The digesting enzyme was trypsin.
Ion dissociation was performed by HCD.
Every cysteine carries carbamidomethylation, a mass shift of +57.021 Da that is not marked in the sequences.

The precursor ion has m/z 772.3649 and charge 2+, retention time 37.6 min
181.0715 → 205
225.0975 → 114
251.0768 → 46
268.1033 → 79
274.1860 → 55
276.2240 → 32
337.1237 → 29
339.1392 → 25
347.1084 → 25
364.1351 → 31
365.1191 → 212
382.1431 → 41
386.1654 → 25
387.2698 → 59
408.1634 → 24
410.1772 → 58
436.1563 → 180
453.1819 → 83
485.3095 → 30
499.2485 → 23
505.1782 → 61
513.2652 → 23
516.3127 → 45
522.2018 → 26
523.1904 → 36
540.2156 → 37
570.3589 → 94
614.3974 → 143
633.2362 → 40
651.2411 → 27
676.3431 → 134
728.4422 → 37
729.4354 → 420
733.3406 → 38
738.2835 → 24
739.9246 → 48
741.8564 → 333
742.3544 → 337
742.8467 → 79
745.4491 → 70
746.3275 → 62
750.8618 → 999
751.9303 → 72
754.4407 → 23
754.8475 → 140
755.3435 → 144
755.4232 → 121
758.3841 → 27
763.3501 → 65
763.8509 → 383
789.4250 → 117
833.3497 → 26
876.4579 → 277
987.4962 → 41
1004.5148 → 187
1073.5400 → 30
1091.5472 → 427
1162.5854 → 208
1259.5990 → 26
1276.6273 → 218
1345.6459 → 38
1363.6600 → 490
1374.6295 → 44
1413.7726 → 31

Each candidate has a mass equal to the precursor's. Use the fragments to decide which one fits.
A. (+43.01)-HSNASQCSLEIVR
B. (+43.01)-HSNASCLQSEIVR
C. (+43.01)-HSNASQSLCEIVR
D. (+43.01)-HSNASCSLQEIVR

Candidate C. Count of matched b and y ions: 14 for A, 13 for B, 16 for C and 13 for D.

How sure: 0.99
Peaks accounted for:
  274.19 y2
  387.27 y3
  516.31 y4
  676.34 y5
  789.43 y6
  876.46 y7
  1004.51 y8
  1091.55 y9
  1162.59 y10
  1276.63 y11
  1363.66 y12
  181.07 b1
  268.10 b2
  382.14 b3
  453.18 b4
  540.22 b5
  987.50 y8-NH3
  1073.54 y9-H2O
  1259.60 y11-NH3
  1345.65 y12-H2O
  364.14 b3-H2O
  365.12 b3-NH3
  436.16 b4-NH3
  522.20 b5-H2O
  523.19 b5-NH3
  651.24 b6-NH3
  738.28 b7-NH3
  763.85 parent-NH3++